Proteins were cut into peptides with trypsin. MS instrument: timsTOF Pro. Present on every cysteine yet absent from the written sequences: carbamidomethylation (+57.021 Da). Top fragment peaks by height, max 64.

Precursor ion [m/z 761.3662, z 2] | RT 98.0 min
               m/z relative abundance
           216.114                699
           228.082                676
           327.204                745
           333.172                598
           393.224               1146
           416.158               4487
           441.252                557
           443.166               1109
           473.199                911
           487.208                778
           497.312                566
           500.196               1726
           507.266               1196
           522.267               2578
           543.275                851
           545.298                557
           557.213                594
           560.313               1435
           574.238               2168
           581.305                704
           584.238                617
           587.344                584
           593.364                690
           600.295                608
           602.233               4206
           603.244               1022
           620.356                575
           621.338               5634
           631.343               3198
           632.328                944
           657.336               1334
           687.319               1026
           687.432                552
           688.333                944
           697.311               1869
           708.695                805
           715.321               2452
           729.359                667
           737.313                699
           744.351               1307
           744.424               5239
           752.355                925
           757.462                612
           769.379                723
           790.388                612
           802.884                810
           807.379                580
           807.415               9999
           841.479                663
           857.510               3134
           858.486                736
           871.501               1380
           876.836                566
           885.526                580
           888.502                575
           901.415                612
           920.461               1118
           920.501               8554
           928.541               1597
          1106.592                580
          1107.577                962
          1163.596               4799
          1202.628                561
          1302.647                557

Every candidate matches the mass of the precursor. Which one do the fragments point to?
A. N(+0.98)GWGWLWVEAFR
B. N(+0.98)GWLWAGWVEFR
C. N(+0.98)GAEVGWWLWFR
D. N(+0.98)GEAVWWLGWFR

Select A (N(+0.98)GWGWLWVEAFR).

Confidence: 98%
Marked peaks: y3 393.224, b4 416.158, int GWGW 487.208, y4 522.267, int WGWL 543.275, a5 574.238, b5 602.233, y5 621.338, b6-H2O 697.311, b6 715.321, p-H2O^2 752.355, y6-NH3 790.388, y6 807.415, y7 920.501, y8 1106.592, y9 1163.596